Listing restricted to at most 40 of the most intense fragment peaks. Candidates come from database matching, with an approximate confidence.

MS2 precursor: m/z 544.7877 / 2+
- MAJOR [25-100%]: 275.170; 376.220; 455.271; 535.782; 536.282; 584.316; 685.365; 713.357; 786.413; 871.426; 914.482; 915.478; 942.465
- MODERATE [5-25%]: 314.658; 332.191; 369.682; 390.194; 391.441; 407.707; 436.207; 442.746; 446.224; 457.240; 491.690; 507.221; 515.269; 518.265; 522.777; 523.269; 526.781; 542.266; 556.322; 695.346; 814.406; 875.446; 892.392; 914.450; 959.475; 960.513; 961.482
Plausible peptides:
1. [+57.0215]-RLQEETGAK (confidence 0.80)
Identified fragments: 275.170 = y_3, 376.220 = y_4, 875.446 = y_8, 455.271 = b_3, 584.316 = b_4, 713.357 = b_5, 814.406 = b_6, 407.707 = b_6++, 871.426 = b_7, 942.465 = b_8, 695.346 = b_5-H2O, 556.322 = a_4, 685.365 = a_5, 786.413 = a_6, 535.782 = p-H2O++, 536.282 = p-H2O++ iso1

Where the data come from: The origin of the sample is Homo sapiens. The proteins underwent trypsin digestion.